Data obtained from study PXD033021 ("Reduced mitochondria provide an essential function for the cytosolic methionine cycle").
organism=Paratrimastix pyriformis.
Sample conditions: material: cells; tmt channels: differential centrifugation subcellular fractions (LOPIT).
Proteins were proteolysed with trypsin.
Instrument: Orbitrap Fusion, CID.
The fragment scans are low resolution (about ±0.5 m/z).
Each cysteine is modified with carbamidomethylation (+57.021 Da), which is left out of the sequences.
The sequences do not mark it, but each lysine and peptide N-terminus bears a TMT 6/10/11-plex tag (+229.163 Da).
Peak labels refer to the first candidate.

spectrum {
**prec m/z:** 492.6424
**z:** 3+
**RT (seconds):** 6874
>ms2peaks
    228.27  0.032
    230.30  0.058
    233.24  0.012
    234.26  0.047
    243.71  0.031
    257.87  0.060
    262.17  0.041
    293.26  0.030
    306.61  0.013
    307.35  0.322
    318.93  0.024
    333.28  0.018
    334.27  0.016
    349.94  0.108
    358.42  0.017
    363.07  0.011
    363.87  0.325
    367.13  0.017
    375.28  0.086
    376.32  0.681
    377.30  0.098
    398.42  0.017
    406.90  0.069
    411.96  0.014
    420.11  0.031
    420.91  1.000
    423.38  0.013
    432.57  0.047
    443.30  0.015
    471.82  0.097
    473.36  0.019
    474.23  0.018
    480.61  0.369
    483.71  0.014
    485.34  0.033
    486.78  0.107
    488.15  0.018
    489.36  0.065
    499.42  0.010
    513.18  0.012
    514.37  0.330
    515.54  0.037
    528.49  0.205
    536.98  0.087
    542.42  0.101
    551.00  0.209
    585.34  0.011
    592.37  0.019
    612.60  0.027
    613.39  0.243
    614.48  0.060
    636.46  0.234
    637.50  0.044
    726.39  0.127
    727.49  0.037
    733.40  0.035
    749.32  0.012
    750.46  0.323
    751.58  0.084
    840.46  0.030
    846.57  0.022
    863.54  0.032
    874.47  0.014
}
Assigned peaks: 257.87 [b2²⁺], 307.35 [b3²⁺], 318.93 [y3²⁺], 363.87 [b4²⁺], 376.32 [y1], 420.91 [b5²⁺], 432.57 [y5²⁺], 485.34 [b6-H2O²⁺], 486.78 [parent-H2O³⁺], 489.36 [y2], 514.37 [b2], 515.54 [b2 iso1], 551.00 [b7²⁺], 613.39 [b3], 614.48 [b3 iso1], 636.46 [y3], 637.50 [y3 iso1], 726.39 [b4], 727.49 [b4 iso1], 750.46 [y4], 751.58 [y4 iso1], 840.46 [b5], 846.57 [y5-NH3], 863.54 [y5]
Peptide candidates: {"FHVLNFLK": 0.99}
Molecular formula: C67[13C]8H116N14[15N]2O14; Calculated monoisotopic mass: 1474.9066 Da; Precursor error: -0.8 ppm; Backbone bonds with an ion: 6 of 7; Protein's organism: Paratrimastix pyriformis